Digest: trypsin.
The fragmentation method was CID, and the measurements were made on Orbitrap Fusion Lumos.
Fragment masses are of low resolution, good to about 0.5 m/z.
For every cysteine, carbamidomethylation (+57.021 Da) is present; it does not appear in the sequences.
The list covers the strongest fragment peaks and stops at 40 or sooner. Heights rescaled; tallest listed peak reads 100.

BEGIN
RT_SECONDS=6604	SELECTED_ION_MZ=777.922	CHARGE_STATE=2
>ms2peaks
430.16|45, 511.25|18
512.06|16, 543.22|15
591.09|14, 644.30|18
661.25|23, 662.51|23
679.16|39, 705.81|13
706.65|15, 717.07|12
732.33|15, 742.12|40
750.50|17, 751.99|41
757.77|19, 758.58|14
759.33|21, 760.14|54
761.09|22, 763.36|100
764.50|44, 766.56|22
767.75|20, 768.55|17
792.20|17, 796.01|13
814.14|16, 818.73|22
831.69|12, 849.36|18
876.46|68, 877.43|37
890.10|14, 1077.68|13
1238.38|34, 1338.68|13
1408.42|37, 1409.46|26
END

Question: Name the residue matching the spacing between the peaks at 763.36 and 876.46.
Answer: It works out to 113.10, which fits leucine or isoleucine (L/I) (residue mass 113.08).

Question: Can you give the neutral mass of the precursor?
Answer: It is 1553.829 Da, since (m/z − 1.00728) × 2 gives that value.

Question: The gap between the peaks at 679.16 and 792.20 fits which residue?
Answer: The difference is 113.04, which corresponds to leucine or isoleucine (L/I), residue mass 113.08.

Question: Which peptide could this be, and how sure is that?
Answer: SEFDSLIGYLIAVK (prob. 99%)

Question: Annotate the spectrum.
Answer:
- 430.16: y_4
- 543.22: y_5
- 661.25: b_6-H2O
- 679.16: b_6
- 763.36: y_7
- 764.50: y_7 iso1
- 792.20: b_7
- 849.36: b_8
- 876.46: y_8
- 877.43: y_8 iso1
- 1238.38: b_11
- 1338.68: y_12